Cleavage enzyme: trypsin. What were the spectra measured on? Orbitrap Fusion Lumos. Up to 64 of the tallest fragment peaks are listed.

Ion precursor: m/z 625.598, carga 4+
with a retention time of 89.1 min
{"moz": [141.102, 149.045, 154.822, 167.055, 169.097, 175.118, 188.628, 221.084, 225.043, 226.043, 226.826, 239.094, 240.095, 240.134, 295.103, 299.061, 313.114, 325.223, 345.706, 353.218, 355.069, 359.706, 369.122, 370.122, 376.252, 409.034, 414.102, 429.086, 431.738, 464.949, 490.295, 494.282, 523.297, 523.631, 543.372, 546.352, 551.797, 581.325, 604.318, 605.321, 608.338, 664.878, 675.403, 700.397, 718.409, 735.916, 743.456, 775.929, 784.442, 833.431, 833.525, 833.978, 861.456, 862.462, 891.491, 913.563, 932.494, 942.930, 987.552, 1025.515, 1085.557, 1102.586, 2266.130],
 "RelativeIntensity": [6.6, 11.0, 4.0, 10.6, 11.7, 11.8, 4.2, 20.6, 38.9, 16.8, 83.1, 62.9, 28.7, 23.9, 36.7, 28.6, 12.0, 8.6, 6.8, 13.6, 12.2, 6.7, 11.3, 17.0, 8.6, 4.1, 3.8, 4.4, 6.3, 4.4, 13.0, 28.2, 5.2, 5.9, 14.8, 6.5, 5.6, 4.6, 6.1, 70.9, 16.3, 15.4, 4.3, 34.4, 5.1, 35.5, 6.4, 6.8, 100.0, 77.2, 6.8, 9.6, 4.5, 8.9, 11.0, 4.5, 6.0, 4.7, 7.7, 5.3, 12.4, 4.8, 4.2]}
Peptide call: [TMTpro]-ANDIDVPAALIDSEIDVLRR
Chance of being right: 99%
Mods: a TMTpro tag on the N-terminus
Bonds covered: 14 of 19
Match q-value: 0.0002
Order not fixed by the main ion series: S13-D16, V17-R19
Peaks accounted for: 784.44 (y14(2+)); 833.43 (b5); 605.32 (b3); 735.92 (y13(2+)); 700.40 (y12(2+)); 494.28 (y8(2+)); 240.13 (internal PAA); 608.34 (y10(2+)); 664.88 (y11(2+)); 543.37 (y4); 353.22 (internal PAAL); 490.30 (b2); 1085.56 (y9-NH3); 175.12 (y1); 169.10 (internal PA); 891.49 (y16(2+)); 833.98 (y15(2+)); 376.25 (b1); 987.55 (y8); 775.93 (y14-NH3(2+)); 141.10 (internal PA-CO); 932.49 (b6); 523.63 (y14(3+) isotope); 551.80 (y9(2+)); 523.30 (y14(3+)); 718.41 (b4); 1102.59 (y9); 581.33 (internal PAALID)